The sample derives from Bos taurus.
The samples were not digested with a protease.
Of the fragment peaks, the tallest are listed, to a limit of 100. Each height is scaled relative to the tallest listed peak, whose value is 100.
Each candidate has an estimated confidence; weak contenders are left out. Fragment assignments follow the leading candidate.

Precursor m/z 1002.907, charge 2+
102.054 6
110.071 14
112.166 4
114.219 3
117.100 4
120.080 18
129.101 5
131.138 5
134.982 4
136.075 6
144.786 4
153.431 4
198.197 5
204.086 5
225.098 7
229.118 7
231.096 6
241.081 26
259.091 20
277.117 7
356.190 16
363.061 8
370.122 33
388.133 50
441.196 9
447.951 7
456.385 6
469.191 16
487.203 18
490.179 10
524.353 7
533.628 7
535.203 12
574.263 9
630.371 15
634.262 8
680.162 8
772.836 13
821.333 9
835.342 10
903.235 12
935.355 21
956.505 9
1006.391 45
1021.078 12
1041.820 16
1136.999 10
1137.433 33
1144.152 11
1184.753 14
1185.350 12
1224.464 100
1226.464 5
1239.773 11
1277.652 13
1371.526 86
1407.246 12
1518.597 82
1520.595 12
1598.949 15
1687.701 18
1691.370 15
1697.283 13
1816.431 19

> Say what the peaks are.
356.190  y3 +HSL
574.263  y5 +MS
935.355  y8 +DMD
1006.391  y9 +A
1137.433  y10 +M
1224.464  y11 +S
1371.526  y12 +F
1518.597  y13 +F
259.091  b2 +EE
388.133  b3 +E
487.203  b4 +V
634.262  b5 +F
241.081  b2-H2O
370.122  b3-H2O
469.191  b4-H2O
102.054  a1
231.096  a2
225.098  SH internal
229.118  EV internal
110.071  immonium H
120.080  immonium F

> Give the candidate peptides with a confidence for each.
#1 EEEVFFSMADMDMSHSL: 99%

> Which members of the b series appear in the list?
b2, b3, b4 and b5.

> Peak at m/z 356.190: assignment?
The peak at m/z 356.190 is y3: the last 3 residues (HSL), charge 1+.